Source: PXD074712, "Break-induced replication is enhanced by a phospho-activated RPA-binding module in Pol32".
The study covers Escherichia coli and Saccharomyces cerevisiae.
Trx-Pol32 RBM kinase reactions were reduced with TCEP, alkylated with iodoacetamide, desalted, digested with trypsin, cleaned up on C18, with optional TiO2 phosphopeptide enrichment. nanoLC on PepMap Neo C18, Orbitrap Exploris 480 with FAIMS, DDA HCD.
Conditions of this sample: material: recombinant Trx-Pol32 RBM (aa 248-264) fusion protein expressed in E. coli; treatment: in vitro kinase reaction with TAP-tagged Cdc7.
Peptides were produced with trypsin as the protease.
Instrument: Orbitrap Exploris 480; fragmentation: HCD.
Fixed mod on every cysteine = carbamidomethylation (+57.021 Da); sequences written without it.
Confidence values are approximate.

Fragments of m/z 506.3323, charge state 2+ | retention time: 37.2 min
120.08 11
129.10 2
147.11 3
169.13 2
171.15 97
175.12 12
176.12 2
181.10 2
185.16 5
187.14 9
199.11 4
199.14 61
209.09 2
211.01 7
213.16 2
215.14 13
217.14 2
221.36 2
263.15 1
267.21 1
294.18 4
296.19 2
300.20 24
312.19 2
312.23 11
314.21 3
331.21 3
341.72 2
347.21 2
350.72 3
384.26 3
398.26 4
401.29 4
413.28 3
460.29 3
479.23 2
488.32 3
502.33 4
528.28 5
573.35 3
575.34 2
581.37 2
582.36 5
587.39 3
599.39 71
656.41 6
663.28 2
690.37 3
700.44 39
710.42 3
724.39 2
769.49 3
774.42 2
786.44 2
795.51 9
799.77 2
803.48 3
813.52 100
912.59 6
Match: VVLTPTILR [99%]
Elemental formula: C47H86N12O12; Matched intensity: 85%; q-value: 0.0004; Protein match: Fructose-bisphosphate aldolase class 2 (fbaA, P0AB72); Residues: 235-243; Organism: Escherichia coli; Observed mass: 1010.650 Da
Assignments: 813.52 -> y(7), 171.15 -> a(2), 599.39 -> y(5), 199.14 -> b(2), 700.44 -> y(6), 300.20 -> y(5)^2, 215.14 -> int(LT), 175.12 -> y(1), 312.23 -> b(3), 795.51 -> y(7)-18, 187.14 -> int(LT-28), 912.59 -> y(8), 582.36 -> y(5)-17, 185.16 -> int(VL-28), 199.11 -> int(TP), 401.29 -> y(3), 398.26 -> y(7)-18^2, 502.33 -> y(4), 294.18 -> int(LTP-18), 413.28 -> b(4), 384.26 -> y(3)-17, 350.72 -> y(6)^2, 314.21 -> int(VLT), 296.19 -> int(VLT-18), 213.16 -> int(VL), 581.37 -> y(5)-18, 181.10 -> int(TP-18), 312.19 -> int(LTP), 341.72 -> y(6)-18^2